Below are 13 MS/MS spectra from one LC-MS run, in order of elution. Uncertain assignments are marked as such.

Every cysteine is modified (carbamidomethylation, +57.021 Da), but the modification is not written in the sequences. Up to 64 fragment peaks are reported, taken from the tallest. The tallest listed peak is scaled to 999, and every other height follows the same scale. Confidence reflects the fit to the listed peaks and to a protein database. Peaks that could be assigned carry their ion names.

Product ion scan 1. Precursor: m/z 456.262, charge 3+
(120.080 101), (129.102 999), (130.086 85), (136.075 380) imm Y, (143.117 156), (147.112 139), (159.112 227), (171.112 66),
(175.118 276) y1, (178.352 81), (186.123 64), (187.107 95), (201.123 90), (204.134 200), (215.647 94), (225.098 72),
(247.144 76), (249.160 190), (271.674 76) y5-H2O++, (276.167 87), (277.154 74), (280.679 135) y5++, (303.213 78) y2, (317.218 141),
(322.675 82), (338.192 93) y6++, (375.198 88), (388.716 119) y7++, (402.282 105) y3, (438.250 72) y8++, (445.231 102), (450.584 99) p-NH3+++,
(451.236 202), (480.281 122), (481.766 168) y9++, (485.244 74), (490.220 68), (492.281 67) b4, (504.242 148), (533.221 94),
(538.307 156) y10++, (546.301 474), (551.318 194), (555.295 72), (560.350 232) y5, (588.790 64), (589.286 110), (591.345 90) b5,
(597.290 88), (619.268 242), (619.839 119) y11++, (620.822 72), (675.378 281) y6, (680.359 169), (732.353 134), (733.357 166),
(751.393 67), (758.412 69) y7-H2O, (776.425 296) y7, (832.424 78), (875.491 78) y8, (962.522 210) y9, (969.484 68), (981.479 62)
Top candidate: KYLSVTDGTVKR
Posterior probability: 0.99
Calculated mass: 1365.7616 Da | Explained intensity: 34%

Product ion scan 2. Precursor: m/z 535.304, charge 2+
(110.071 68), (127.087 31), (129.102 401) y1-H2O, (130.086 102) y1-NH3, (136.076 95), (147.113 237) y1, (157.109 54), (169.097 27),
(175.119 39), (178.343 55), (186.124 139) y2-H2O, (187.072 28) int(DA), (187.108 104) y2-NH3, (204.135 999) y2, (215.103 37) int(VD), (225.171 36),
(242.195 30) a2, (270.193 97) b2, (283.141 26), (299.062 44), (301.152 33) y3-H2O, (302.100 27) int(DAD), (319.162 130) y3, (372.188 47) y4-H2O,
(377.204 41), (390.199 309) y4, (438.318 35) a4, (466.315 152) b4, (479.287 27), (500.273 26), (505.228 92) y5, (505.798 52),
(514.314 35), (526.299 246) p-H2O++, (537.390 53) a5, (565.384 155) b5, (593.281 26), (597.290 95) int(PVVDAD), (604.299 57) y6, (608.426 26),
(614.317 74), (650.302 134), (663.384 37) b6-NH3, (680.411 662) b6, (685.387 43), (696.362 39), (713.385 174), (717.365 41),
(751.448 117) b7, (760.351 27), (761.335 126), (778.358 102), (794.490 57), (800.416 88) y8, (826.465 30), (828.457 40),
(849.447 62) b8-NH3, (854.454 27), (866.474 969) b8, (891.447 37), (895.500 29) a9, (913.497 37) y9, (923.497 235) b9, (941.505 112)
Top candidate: RLPVVDADGK
Posterior probability: 0.99
Calculated mass: 1068.5928 Da | Explained intensity: 77%

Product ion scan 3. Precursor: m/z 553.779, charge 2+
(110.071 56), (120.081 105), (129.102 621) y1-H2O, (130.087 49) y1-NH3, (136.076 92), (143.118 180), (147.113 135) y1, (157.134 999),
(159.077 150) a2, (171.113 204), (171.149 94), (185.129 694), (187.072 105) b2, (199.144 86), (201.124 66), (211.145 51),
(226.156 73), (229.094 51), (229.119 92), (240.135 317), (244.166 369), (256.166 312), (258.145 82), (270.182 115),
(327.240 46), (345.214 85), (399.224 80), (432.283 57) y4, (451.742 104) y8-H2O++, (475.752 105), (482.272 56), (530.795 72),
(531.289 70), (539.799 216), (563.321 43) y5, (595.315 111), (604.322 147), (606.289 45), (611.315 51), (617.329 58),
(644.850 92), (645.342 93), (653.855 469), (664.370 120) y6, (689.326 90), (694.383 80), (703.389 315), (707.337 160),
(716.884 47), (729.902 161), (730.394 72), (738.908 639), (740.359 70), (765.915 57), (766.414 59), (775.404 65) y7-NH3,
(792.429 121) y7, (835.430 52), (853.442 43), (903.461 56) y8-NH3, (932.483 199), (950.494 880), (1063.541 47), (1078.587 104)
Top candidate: DAQQTMTALK
Posterior probability: 0.90
Calculated mass: 1105.5438 Da | Explained intensity: 15%
Looks chimeric with: ALAVVEKPIEEHTPK (3+), giving 185.129 (b2) | 244.166 (y2) | 256.166 (b3) | 345.214 (y3) | 482.272 (y4) | 611.315 (y5) | 740.359 (y6) | 853.442 (y7) | 950.494 (y8) | 1078.587 (y9)

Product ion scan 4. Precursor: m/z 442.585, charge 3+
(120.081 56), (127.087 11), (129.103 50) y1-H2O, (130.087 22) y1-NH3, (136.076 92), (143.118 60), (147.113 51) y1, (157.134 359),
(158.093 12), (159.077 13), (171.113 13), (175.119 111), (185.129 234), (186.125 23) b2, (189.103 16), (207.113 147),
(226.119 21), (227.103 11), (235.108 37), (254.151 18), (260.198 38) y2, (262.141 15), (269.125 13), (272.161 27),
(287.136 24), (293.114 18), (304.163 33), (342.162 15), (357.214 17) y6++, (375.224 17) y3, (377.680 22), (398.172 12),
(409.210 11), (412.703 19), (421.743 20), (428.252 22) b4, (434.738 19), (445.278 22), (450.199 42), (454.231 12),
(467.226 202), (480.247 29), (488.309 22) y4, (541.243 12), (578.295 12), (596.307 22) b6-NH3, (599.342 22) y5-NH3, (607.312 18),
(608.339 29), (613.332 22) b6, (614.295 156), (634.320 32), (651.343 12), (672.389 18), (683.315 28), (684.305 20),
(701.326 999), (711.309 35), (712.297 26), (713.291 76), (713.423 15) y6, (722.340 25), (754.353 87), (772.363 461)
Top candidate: KGIEQGPQIDLK
Posterior probability: 0.90
Calculated mass: 1324.7351 Da | Explained intensity: 8%

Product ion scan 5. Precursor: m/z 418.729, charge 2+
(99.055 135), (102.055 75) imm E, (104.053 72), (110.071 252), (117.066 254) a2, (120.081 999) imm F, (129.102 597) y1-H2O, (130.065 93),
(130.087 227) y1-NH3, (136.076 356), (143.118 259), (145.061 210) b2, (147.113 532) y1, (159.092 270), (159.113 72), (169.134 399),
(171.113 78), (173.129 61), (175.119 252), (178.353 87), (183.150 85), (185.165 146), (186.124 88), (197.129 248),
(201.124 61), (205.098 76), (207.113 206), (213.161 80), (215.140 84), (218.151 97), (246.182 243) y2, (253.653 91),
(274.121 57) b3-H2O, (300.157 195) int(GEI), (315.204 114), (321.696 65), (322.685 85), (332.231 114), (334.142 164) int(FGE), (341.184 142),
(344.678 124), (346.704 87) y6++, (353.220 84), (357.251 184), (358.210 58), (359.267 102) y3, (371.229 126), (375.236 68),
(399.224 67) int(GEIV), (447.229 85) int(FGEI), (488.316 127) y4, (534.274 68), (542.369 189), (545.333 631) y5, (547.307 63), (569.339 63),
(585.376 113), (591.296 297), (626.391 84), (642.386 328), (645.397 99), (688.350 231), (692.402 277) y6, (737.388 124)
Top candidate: GSFGEIVK
Posterior probability: 0.99
Calculated mass: 835.4440 Da | Explained intensity: 43% | Protein: Serine/threonine-protein kinase VIK (VIK, Q9XI87) | Taxon: Arabidopsis thaliana

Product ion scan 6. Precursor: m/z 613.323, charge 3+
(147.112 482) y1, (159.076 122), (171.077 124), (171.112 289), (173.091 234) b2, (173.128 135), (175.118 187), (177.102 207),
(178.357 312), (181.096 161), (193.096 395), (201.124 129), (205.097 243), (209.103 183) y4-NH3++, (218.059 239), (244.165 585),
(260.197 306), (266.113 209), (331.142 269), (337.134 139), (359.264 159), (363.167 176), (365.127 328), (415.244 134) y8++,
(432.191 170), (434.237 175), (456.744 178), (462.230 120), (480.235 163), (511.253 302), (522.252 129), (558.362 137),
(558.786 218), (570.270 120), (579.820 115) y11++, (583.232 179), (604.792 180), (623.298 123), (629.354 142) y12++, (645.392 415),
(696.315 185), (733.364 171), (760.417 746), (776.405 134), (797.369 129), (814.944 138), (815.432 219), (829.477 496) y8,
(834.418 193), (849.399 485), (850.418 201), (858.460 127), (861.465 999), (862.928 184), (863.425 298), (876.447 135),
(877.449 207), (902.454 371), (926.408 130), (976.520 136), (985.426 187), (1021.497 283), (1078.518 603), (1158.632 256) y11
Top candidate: ATSGTYVTEVPLKGSAEK
Posterior probability: 0.90
Calculated mass: 1836.9469 Da | Explained intensity: 13%

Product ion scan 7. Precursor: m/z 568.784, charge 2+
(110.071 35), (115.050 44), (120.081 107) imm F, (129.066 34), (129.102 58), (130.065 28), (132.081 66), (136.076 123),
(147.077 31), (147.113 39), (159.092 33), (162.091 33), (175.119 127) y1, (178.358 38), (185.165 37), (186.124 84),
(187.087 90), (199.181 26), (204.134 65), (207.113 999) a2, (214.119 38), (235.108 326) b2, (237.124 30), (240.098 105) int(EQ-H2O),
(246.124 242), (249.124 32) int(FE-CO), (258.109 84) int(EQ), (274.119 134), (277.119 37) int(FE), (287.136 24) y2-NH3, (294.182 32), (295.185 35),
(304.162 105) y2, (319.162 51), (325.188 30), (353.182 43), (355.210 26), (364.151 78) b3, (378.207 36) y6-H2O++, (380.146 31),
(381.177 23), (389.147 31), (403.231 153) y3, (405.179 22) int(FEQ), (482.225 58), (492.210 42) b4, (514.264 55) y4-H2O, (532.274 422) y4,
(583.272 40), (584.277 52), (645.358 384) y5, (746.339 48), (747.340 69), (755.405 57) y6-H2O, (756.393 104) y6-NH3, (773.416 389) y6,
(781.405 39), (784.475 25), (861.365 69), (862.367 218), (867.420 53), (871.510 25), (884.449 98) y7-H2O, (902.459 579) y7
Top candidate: SFEQIEVER
Posterior probability: 0.99
Calculated mass: 1135.5510 Da | Explained intensity: 65% | Protein: Gamma carbonic anhydrase 2, mitochondrial (GAMMACA2, Q9C6B3) | Taxon: Arabidopsis thaliana
Looks chimeric with: SWDYTYDGK (2+), giving 147.113 (y1) | 204.134 (y2) | 274.119 (b2) | 319.162 (y3) | 389.147 (b3) | 482.225 (y4) | 583.272 (y5) | 746.339 (y6) | 861.365 (y7)

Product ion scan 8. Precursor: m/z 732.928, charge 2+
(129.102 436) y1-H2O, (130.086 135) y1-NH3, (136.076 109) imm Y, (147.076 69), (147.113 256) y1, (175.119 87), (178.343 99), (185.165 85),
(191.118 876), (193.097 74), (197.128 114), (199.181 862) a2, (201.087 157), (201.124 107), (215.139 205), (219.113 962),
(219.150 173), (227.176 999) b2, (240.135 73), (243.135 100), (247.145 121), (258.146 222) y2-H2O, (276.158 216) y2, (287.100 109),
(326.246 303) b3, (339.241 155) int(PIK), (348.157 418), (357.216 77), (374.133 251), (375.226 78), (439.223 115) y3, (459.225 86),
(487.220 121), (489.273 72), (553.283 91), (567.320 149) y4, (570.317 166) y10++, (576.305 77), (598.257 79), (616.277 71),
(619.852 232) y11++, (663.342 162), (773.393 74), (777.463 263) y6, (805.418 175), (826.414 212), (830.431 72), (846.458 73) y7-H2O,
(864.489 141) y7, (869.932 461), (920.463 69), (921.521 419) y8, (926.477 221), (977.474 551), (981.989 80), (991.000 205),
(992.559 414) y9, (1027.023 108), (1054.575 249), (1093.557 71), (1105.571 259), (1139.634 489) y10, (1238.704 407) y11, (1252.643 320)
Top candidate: IIVFAGSPIKYEK
Posterior probability: 0.99
Calculated mass: 1463.8388 Da | Explained intensity: 45%
Looks chimeric with: FAELSGNDIFKGDAASSNVEK (3+), giving 219.113 (b2) | 348.157 (b3) | 375.226 (y3) | 489.273 (y4) | 576.305 (y5) | 663.342 (y6) | 805.418 (y8)

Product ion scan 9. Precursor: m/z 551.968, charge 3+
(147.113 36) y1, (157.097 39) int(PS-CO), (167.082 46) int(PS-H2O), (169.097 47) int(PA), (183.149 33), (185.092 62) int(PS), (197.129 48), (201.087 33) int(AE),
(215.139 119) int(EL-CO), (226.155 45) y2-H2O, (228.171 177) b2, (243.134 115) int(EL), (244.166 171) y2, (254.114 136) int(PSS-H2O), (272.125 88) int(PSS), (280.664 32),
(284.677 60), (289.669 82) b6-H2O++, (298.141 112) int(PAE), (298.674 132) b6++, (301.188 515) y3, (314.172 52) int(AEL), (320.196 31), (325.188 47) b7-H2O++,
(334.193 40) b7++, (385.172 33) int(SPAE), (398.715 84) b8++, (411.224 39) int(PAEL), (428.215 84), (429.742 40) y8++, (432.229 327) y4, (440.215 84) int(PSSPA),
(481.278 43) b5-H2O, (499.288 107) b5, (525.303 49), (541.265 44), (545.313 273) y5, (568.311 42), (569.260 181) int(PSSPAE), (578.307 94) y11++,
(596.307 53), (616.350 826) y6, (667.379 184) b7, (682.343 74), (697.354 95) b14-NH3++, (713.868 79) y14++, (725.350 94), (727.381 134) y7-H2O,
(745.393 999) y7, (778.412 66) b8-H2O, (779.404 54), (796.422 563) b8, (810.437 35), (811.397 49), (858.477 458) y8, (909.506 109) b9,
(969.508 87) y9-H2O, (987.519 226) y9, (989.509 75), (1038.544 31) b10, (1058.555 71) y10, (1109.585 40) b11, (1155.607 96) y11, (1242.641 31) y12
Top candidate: VKPSSPAELEALMGPK
Posterior probability: 0.99
Calculated mass: 1652.8807 Da | Explained intensity: 90%

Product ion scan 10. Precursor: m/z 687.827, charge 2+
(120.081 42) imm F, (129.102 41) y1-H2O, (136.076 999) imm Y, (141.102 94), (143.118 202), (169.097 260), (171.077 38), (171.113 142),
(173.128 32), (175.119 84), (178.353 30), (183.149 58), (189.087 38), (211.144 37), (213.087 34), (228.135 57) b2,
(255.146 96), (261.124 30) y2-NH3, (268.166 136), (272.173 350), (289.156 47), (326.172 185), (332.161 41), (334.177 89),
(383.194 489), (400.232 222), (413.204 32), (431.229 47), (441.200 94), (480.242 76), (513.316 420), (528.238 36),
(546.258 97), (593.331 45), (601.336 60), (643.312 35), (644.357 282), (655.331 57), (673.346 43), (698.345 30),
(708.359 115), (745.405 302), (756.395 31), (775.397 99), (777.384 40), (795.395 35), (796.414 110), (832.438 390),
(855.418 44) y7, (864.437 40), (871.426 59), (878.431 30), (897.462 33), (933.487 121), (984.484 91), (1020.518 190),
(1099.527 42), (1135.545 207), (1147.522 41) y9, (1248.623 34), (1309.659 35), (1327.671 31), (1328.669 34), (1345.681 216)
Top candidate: INYEEFVAMMK
Posterior probability: 0.60
Looks chimeric with: GIYPAVDPLDSTSTMLQPR (3+), giving 171.113 (b2) | 175.119 (y1) | 272.173 (y2) | 334.177 (b3) | 400.232 (y3) | 431.229 (b4) | 513.316 (y4) | 601.336 (b6) | 644.357 (y5) | 745.405 (y6) | 832.438 (y7) | 933.487 (y8) | 1020.518 (y9) | 1135.545 (y10) | 1248.623 (y11) | 1345.681 (y12)

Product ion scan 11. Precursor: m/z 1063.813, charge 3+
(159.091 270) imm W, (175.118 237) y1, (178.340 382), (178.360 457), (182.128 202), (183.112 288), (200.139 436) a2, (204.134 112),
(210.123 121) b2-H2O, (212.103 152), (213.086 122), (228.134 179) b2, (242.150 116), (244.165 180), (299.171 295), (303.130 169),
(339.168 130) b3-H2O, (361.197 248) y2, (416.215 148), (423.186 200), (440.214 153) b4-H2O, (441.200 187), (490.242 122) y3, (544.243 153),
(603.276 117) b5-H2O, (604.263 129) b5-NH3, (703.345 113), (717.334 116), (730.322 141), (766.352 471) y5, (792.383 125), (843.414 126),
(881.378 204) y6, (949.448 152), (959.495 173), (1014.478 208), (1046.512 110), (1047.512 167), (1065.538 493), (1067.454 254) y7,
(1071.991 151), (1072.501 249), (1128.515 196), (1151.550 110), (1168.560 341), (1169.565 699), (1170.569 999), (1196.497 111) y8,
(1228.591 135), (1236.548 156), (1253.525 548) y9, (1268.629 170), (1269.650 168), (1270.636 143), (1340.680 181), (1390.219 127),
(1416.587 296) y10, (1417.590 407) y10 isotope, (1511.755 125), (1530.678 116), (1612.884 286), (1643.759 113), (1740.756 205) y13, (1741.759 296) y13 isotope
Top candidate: QVETYVWANKDDPNLYGEWDFEEWR
Posterior probability: 0.90
Calculated mass: 3188.4152 Da | Explained intensity: 34%

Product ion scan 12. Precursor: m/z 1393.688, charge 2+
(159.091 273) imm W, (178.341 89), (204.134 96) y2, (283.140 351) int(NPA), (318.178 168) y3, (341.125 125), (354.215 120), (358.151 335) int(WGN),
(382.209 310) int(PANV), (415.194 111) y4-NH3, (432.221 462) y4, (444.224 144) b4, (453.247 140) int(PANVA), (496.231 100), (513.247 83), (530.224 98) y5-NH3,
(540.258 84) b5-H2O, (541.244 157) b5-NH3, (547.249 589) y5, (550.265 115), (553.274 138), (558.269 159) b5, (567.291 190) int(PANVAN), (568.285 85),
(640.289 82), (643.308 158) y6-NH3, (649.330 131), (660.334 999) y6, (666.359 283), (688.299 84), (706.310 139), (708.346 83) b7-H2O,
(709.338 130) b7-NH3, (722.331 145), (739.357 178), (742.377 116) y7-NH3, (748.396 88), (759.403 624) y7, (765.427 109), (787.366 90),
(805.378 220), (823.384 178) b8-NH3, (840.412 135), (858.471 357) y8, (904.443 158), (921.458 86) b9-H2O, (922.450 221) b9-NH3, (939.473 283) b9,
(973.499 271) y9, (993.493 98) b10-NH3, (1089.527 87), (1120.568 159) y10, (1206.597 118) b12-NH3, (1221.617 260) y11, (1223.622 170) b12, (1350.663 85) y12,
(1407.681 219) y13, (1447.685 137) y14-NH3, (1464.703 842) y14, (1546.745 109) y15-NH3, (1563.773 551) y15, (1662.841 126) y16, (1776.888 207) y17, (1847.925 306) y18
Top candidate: TVWGNPANVANVVGGETFDVVLDNNGK
Posterior probability: 0.99
Calculated mass: 2785.3671 Da | Explained intensity: 79%

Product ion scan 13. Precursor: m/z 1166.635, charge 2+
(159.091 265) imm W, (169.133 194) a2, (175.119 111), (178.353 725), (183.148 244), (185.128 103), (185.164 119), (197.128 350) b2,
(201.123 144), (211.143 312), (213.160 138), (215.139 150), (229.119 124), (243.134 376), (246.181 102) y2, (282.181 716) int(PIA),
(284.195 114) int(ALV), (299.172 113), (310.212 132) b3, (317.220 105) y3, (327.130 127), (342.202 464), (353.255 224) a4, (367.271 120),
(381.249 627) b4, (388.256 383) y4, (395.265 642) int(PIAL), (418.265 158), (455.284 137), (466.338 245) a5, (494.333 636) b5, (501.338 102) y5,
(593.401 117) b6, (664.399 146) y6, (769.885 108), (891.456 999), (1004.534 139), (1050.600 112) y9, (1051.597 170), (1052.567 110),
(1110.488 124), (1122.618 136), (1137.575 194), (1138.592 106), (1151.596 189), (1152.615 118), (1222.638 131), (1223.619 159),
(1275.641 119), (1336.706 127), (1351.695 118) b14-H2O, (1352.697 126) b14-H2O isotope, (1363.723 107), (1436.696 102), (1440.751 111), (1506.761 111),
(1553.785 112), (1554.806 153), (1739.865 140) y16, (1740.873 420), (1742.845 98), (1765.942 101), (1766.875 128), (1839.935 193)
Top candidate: VPIALVGENGNFASWLYIAAVK
Posterior probability: 0.99
Calculated mass: 2331.2627 Da | Explained intensity: 40%

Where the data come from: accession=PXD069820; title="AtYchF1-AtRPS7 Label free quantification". organism=Arabidopsis thaliana. Sample conditions: material: whole seedlings; time: 11 days old. For digestion, trypsin was used. Instrument: Orbitrap Fusion Lumos (fragmentation by HCD).